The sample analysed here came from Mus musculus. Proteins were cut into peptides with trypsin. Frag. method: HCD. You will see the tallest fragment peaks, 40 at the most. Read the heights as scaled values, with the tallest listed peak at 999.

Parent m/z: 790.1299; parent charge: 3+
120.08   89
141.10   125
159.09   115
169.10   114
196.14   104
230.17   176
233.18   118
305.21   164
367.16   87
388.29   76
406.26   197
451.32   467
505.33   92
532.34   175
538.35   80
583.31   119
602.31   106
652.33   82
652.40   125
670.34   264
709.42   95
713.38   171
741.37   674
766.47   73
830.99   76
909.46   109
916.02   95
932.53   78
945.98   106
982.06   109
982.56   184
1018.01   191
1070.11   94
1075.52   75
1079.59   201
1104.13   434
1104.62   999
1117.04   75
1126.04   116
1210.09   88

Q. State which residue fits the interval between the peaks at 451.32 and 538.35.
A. Gap 87.03: serine (S), residue mass 87.03.

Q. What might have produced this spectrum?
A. (+304.21)-TVFGPTLLRPSEVESK(+304.21)
Match probability: 0.99

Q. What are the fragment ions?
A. Imm-F (120.08), intact tag (305.21), b1 (406.26), y1 (451.32), b2 (505.33), y2 (538.35), b3 (652.40), b4 (709.42), y4 (766.47), b14 2+ (916.02), y14 2+ (932.53), y15 2+ (982.06), y15 2+ 13C (982.56), y7 (1079.59)

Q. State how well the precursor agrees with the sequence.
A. Error +0.8 ppm vs. calculated m/z 790.1292.

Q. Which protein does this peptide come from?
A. Active breakpoint cluster region-related protein (Abr, Q5SSL4), residues 798 to 813.

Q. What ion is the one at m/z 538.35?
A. The annotation at m/z 538.35 is y2, which stands for the last 2 residues (SK), charge 1+.

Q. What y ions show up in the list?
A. y1, y2, y4, y7, y14 and y15.